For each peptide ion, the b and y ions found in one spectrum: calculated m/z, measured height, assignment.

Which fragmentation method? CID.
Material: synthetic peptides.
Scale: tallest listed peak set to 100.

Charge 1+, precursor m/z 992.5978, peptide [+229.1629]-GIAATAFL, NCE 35
287.192 2.0 "b(1)"
400.276 23.0 "b(2)"
471.313 27.0 "b(3)"
542.350 37.0 "b(4)"
643.398 59.0 "b(5)"
714.435 88.0 "b(6)"
861.503 100.0 "b(7)"

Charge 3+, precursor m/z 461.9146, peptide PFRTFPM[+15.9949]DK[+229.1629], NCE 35
245.128 4.5 "b(2)"
325.176 6.1 "b(5) 2+"
368.199 100.0 "y(4) 2+"
373.703 19.7 "b(6) 2+"
376.276 18.2 "y(1)"
401.230 9.1 "b(3)"
447.221 50.0 "b(7) 2+"
491.303 36.4 "y(2)"
492.257 9.1 "y(6) 2+"
502.277 3.0 "b(4)"
504.734 13.6 "b(8) 2+"
570.308 16.7 "y(7) 2+"
638.338 12.1 "y(3)"
643.842 48.5 "y(8) 2+"
649.346 40.9 "b(5)"
735.391 3.0 "y(4)"

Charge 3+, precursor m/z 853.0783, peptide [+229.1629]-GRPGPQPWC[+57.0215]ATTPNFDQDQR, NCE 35
303.178 25.0 "y(2)"
411.743 2.0 "b(6) 2+"
443.293 3.0 "b(2)"
460.269 1.0 "b(7) 2+"
510.231 2.0 "y(8) 2+"
546.263 15.0 "y(4)"
553.309 6.0 "b(8) 2+"
560.755 1.0 "y(9) 2+"
633.324 10.0 "b(9) 2+"
661.290 2.0 "y(5)"
668.843 5.0 "b(10) 2+"
719.367 14.0 "b(11) 2+"
769.890 20.0 "b(12) 2+"
808.358 3.0 "y(6)"
818.417 3.0 "b(13) 2+"
822.478 12.0 "b(6)"
875.438 7.0 "b(14) 2+"
922.401 2.0 "y(7)"
932.408 1.0 "y(15) 2+"
948.972 5.0 "b(15) 2+"
1006.486 55.0 "b(16) 2+"
1009.445 1.0 "y(17) 2+"
1019.454 25.0 "y(8)"
1057.971 3.0 "y(18) 2+"
1070.515 5.0 "b(17) 2+"
1105.610 4.0 "b(8)"
1120.502 9.0 "y(9)"
1128.029 100.0 "b(18) 2+"
1192.058 6.0 "b(19) 2+"
1221.549 5.0 "y(10)"
1292.587 5.0 "y(11)"
1336.678 2.0 "b(10)"
1452.617 2.0 "y(12)"
1538.774 4.0 "b(12)"
1735.749 1.0 "y(14)"

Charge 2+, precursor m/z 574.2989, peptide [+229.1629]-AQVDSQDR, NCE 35
175.119 7.0 "y(1)"
290.146 1.0 "y(2)"
301.207 6.0 "b(1)"
418.204 1.0 "y(3)"
429.266 9.0 "b(2)"
505.237 87.0 "y(4)"
528.334 11.0 "b(3)"
620.263 4.0 "y(5)"
643.361 100.0 "b(4)"
719.332 4.0 "y(6)"
730.393 4.0 "b(5)"
847.390 7.0 "y(7)"
858.452 7.0 "b(6)"
973.479 31.0 "b(7)"

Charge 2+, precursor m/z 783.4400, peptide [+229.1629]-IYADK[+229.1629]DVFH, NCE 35
303.145 3.0 "y(2)"
343.254 9.0 "b(1)"
402.214 3.0 "y(3)"
506.318 8.0 "b(2)"
517.241 2.0 "y(4)"
525.323 3.0 "b(5) 2+"
530.785 1.0 "y(7) 2+"
577.355 4.0 "b(3)"
582.837 74.0 "b(6) 2+"
612.317 5.0 "y(8) 2+"
632.371 38.0 "b(7) 2+"
692.382 43.0 "b(4)"
705.905 100.0 "b(8) 2+"
874.498 27.0 "y(5)"
989.525 5.0 "y(6)"
1049.640 3.0 "b(5)"
1060.562 6.0 "y(7)"
1164.667 10.0 "b(6)"
1223.626 16.0 "y(8)"
1263.735 7.0 "b(7)"
1410.803 16.0 "b(8)"

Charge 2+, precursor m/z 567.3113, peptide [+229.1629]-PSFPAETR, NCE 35
175.119 5.0 "y(1)"
276.167 86.0 "y(2)"
327.223 2.0 "b(1)"
414.255 7.0 "b(2)"
561.323 13.0 "b(3)"
573.299 5.0 "y(5)"
720.367 4.0 "y(6)"
729.413 11.0 "b(5)"
807.400 5.0 "y(7)"
858.456 100.0 "b(6)"
959.504 10.0 "b(7)"

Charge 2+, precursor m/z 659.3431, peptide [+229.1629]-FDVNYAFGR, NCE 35
232.140 2.0 "y(2)"
377.239 14.0 "b(1)"
379.209 4.0 "y(3)"
450.246 6.0 "y(4)"
492.266 99.0 "b(2)"
591.334 15.0 "b(3)"
613.309 9.0 "y(5)"
705.377 39.0 "b(4)"
727.352 14.0 "y(6)"
826.421 100.0 "y(7)"
868.440 27.0 "b(5)"
939.477 42.0 "b(6)"
941.448 28.0 "y(8)"
1086.546 14.0 "b(7)"
1143.567 13.0 "b(8)"

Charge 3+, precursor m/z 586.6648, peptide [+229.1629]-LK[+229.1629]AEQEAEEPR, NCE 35
175.119 3.0 "y(1)"
272.172 45.0 "y(2)"
343.254 1.0 "b(1)"
350.760 3.0 "b(2) 2+"
386.278 1.0 "b(3) 2+"
401.214 5.0 "y(3)"
450.800 12.0 "b(4) 2+"
514.829 4.0 "b(5) 2+"
579.350 13.0 "b(6) 2+"
601.294 4.0 "y(5)"
614.869 11.0 "b(7) 2+"
679.390 45.0 "b(8) 2+"
708.370 3.0 "y(10) 2+"
730.337 7.0 "y(6)"
743.911 100.0 "b(9) 2+"
792.438 4.0 "b(10) 2+"
858.395 3.0 "y(7)"
1058.475 1.0 "y(9)"